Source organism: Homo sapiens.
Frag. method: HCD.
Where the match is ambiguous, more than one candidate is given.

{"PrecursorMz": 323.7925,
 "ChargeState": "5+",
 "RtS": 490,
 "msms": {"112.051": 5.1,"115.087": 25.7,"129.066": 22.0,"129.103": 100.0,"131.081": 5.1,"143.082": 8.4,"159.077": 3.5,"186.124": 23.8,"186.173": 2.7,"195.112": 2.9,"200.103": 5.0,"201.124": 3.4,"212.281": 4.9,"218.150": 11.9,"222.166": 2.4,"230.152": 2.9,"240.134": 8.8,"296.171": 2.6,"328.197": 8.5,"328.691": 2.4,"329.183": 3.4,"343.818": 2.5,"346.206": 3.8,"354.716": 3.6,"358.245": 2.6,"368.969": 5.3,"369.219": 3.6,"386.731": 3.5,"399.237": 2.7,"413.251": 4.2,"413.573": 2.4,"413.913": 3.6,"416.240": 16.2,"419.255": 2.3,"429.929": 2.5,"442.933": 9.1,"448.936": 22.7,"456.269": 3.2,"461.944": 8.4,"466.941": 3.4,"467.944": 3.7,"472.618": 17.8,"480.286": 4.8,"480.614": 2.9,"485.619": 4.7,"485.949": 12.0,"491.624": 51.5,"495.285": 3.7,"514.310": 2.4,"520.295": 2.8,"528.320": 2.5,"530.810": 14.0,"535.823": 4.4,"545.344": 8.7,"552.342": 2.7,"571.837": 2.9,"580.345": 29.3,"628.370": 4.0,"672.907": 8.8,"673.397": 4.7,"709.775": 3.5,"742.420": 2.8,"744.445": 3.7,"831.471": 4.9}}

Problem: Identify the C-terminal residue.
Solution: Alanine (A).

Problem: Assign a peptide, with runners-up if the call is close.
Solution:
1. AAGAGKVTKSAQKAQKA, probability 99%

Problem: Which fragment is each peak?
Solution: 491.624 -> y15^3 | 580.345 -> y11^2 | 115.087 -> a2 | 186.124 -> internal-GK | 448.936 -> y13^3 | 129.066 -> internal-AG | 472.618 -> y14^3 | 416.240 -> y8^2 | 530.810 -> y10^2 | 218.150 -> y2 | 672.907 -> y13^2 | 545.344 -> y5 | 328.197 -> y3-H2O | 143.082 -> b2 | 131.081 -> internal-SA-CO | 200.103 -> b3 | 831.471 -> y8 | 480.286 -> y9^2 | 673.397 -> y6 | 346.206 -> y3 | 744.445 -> y7 | 159.077 -> internal-SA | 329.183 -> y3-NH3 | 201.124 -> y2-NH3 | 230.152 -> internal-TK | 571.837 -> y11-NH3^2 | 399.237 -> y4-H2O | 429.929 -> y12^3 | 528.320 -> y5-NH3 | 328.691 -> b8^2